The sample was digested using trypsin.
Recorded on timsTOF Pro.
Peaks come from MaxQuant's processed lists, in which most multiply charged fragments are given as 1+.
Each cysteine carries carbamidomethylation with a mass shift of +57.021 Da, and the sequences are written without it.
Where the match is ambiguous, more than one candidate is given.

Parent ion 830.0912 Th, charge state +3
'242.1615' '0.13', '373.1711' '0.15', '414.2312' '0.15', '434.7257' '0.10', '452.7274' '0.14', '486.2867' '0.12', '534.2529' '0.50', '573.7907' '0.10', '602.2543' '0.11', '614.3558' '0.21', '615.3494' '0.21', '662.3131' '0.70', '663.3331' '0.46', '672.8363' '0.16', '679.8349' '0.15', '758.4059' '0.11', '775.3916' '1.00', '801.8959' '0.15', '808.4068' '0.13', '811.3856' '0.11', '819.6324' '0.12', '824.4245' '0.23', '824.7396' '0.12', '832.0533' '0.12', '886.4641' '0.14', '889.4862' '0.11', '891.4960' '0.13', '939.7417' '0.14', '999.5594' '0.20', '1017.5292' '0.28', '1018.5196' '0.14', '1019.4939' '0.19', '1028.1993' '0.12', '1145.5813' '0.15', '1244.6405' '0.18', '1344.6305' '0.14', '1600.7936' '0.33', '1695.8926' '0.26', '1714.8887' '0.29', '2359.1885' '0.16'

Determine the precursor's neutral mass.
Multiplying (m/z − 1.00728) by 3 gives a neutral mass of 2487.252 Da.

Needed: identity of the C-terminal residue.
R, arginine.

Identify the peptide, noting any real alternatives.
#1 KDVASLGSQLQDTQELLQEETR (prob. 0.99)

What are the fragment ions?
775.3916 = y6; 662.3131 = y5; 534.2529 = y4; 663.3331 = b13-H2O^2; 1600.7936 = b15; 1017.5292 = y8; 824.4245 = precursor-NH3^3; 614.3558 = b6; 999.5594 = b10; 1244.6405 = precursor^2; 801.8959 = y13^2; 1145.5813 = y9; 373.1711 = internal DVAS; 414.2312 = b4; 886.4641 = b9; 1344.6305 = y11-NH3; 758.4059 = b8; 434.7257 = b9-H2O^2

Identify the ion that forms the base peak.
The identity of the m/z 775.3916 peak is y6: the last 6 residues (LQEETR), charge 1+.

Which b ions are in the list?
b4, b6, b8, b9, b10 and b15.

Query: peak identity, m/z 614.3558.
m/z 614.3558: b6, the first 6 residues (KDVASL), charge 1+.